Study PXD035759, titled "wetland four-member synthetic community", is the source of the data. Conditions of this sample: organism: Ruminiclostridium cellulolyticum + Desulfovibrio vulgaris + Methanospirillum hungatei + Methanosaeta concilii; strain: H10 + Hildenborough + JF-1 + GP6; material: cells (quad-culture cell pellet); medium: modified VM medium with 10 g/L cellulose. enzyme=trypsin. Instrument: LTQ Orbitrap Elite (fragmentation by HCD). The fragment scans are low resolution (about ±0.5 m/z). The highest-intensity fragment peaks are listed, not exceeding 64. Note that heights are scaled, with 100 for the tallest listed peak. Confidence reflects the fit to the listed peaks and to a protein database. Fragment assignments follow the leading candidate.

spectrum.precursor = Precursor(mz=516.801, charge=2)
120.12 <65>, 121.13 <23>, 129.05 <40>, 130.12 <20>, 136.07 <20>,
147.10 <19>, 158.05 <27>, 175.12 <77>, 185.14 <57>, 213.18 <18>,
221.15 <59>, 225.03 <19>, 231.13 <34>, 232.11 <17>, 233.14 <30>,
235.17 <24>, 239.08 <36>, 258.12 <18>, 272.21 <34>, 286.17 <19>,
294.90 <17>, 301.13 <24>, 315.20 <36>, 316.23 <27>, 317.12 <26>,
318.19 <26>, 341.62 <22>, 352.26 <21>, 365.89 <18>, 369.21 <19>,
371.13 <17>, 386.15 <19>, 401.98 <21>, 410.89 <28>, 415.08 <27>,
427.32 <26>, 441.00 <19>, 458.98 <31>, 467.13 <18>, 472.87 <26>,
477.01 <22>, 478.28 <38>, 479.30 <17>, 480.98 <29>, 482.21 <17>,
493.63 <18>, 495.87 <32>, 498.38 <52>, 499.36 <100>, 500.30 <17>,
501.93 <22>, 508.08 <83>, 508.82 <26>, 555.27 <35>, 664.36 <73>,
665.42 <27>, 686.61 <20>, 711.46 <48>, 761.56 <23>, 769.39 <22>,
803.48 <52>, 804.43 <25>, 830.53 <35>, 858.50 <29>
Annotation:
120.12 imm. F
175.12 y1
185.14 a2
213.18 b2
352.26 b3-17
369.21 b3
410.89 y7^2
478.28 y4
508.08 p-18^2
555.27 b5
664.36 y6
665.42 y6+i
711.46 b7
858.50 b8
Peptide call: VIRGEVGFR
Assignment confidence: firm
Modified residues: none; Chemical formula: C46H77N15O12; Monoisotopic mass: 1031.5876 Da; Intensity explained: 31%; Cleavages seen: 5 of 8; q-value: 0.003; Taxon: Ruminiclostridium cellulolyticum; Precursor neutral mass: 1031.587 Da; Stretches of unproven order: V1-I2, G4-E5, V6-G7